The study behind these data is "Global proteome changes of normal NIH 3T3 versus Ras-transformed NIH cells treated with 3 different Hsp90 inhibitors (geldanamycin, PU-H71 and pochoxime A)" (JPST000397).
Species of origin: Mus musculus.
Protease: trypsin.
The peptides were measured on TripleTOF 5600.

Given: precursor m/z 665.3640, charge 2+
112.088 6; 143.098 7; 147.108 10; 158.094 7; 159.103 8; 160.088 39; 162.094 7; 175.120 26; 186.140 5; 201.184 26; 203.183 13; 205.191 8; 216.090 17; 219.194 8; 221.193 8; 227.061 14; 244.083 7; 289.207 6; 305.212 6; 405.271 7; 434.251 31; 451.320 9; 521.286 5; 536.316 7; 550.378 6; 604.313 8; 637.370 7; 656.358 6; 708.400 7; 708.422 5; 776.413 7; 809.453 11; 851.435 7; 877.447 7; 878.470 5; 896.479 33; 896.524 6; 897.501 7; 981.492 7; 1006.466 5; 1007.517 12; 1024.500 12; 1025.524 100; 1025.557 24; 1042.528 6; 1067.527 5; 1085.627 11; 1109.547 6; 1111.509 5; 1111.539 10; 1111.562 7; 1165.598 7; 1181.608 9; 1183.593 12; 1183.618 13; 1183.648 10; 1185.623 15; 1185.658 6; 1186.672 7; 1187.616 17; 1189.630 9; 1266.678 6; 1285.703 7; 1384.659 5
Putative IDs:
  (+304.21)-ESTATTFLR [secure]
Modifications: an iTRAQ 8-plex tag on the N-terminus; Bonds covered: 7 of 8; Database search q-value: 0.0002; Protein match: Protein YIPF4 (Yipf4, Q8C407); Taxon: Mus musculus
Fragment annotation:
112.088 6 ?; 143.098 7 ?; 147.108 10 ?; 158.094 7 y1-17; 159.103 8 ?; 160.088 39 ?; 162.094 7 ?; 175.120 26 y1; 186.140 5 ?; 201.184 26 ?; 203.183 13 ?; 205.191 8 ?; 216.090 17 ?; 219.194 8 ?; 221.193 8 ?; 227.061 14 ?; 244.083 7 ?; 289.207 6 ?; 305.212 6 cleaved tag; 405.271 7 ?; 434.251 31 b1; 451.320 9 ?; 521.286 5 b2; 536.316 7 y4; 550.378 6 ?; 604.313 8 b3-18; 637.370 7 y5; 656.358 6 parent-18^2+; 708.400 7 y6; 708.422 5 ?; 776.413 7 b5-18; 809.453 11 y7; 851.435 7 ?; 877.447 7 b6-18; 878.470 5 y8-18; 896.479 33 y8; 896.524 6 ?; 897.501 7 ?; 981.492 7 ?; 1006.466 5 ?; 1007.517 12 ?; 1024.500 12 b7-18; 1025.524 100 ?; 1025.557 24 ?; 1042.528 6 b7; 1067.527 5 ?; 1085.627 11 ?; 1109.547 6 ?; 1111.509 5 ?; 1111.539 10 ?; 1111.562 7 ?; 1165.598 7 ?; 1181.608 9 ?; 1183.593 12 ?; 1183.618 13 ?; 1183.648 10 ?; 1185.623 15 ?; 1185.658 6 ?; 1186.672 7 ?; 1187.616 17 ?; 1189.630 9 ?; 1266.678 6 ?; 1285.703 7 ?; 1384.659 5 ?